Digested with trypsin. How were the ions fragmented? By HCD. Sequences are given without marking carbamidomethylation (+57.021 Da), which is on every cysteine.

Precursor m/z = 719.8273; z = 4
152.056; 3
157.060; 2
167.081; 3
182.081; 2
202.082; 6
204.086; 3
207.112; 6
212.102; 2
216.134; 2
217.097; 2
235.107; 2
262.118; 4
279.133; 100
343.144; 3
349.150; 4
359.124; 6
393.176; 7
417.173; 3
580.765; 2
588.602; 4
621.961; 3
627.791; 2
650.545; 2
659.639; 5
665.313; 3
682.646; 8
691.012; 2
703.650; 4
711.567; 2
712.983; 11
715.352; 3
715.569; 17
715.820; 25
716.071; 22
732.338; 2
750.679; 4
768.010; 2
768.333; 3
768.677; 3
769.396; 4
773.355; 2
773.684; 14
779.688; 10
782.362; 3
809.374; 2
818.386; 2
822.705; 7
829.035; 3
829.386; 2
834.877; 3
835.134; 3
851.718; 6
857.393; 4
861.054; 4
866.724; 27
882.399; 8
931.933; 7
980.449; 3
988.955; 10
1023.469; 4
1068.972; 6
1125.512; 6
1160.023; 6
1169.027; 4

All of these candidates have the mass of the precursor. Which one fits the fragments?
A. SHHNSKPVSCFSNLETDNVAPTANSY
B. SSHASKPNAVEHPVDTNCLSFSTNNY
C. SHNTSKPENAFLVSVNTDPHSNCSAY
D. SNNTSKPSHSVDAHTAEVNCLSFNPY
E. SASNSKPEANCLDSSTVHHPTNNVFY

Choice D, SNNTSKPSHSVDAHTAEVNCLSFNPY.

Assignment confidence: near certain, 99%
What each peak is:
- y1, 182.081
- b2, 202.082
- internal SF-CO, 207.112
- internal NP, 212.102
- internal SK, 216.134
- internal SF-H2O, 217.097
- internal SF, 235.107
- internal FN, 262.118
- y2, 279.133
- internal SFN, 349.150
- y3, 393.176
- b4, 417.173
- b17^3, 588.602
- b12^2, 627.791
- b19^3, 659.639
- b20^3, 712.983
- p-NH3^4, 715.569
- p-NH3^4 isotope, 715.820
- p-NH3^4 2nd isotope, 716.071
- b21^3, 750.679
- b15-H2O^2, 773.355
- b22^3, 779.688
- b15^2, 782.362
- b24^3, 866.724
- b17^2, 882.399
- b18^2, 931.933
- b19-NH3^2, 980.449
- b19^2, 988.955
- b20^2, 1068.972
- b21^2, 1125.512
- b22-H2O^2, 1160.023
- b22^2, 1169.027